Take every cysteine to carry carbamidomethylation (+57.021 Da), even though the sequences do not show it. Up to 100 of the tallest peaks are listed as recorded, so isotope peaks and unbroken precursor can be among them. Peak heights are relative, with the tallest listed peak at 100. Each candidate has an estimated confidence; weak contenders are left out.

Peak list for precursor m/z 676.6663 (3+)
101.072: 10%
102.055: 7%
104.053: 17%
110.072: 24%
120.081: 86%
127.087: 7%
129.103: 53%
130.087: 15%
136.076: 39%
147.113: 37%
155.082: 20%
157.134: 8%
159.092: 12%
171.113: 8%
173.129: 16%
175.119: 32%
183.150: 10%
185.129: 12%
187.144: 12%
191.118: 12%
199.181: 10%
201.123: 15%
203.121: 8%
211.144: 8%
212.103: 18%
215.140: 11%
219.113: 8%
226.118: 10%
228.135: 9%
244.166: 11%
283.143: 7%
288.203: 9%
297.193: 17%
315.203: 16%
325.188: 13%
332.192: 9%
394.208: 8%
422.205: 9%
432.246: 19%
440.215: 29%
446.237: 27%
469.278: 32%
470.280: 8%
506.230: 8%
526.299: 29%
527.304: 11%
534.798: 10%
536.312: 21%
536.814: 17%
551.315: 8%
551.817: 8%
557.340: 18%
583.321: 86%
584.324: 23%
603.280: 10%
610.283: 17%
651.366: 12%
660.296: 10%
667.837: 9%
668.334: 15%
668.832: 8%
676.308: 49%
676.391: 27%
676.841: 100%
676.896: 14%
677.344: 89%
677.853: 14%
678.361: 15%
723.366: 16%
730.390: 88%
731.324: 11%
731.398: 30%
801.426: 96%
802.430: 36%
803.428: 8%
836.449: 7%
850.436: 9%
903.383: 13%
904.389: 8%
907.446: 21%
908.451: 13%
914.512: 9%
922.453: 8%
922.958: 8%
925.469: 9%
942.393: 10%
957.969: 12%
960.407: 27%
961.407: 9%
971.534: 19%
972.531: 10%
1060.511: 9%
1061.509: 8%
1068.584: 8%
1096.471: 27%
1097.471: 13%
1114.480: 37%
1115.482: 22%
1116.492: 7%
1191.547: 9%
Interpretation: PGGLDYGAGDGPGLAFGGPGPAK (0.99)
Mods: none; Monoisotopic mass: 2026.9749 Da; Share of listed intensity explained: 57%; Backbone bonds with an ion: 17 of 22; Organism: Homo sapiens; Observed mass: 2026.977 Da; Order not fixed by the main ion series: P1-G2, A8-D10, P19-G20, P21-A22
Peak assignments:
y9: 801.426
y8: 730.390
imm. F: 120.081
y7: 583.321
y1-H2O: 129.103
imm. Y: 136.076
b13: 1114.480
y1: 147.113
y9 iso1: 802.430
y5: 469.278
y8 iso1: 731.398
y6: 526.299
b5: 440.215
b13-H2O: 1096.471
b11: 960.407
y7 iso1: 584.324
b13 iso1: 1115.482
b2: 155.082
y11: 971.534
b3: 212.103
y3-H2O: 297.193
y3: 315.203
y1-NH3: 130.087
y2-NH3: 201.123
b4: 325.188
b13-H2O iso1: 1097.471
b10: 903.383
int(AF-CO): 191.118
int(LA): 185.129
y6 iso1: 527.304
b11-H2O: 942.393
y11 iso1: 972.531
y12^2: 534.798
b7: 660.296
int(GPA): 226.118
b6: 603.280
b11 iso1: 961.407
b5-H2O: 422.205
int(GGL): 228.135
y10: 914.512
int(LA-CO): 157.134
y5 iso1: 470.280
int(GL): 171.113
b10 iso1: 904.389
int(AF): 219.113
y9 iso2: 803.428
y12: 1068.584
a2: 127.087
b13 iso2: 1116.492

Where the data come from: The analysed material came from Homo sapiens. Sample conditions: material: kidney tissue; method: LC-MS/MS, Q Exactive HF. The protein sample was treated with trypsin for digestion. Ions fragmented via HCD.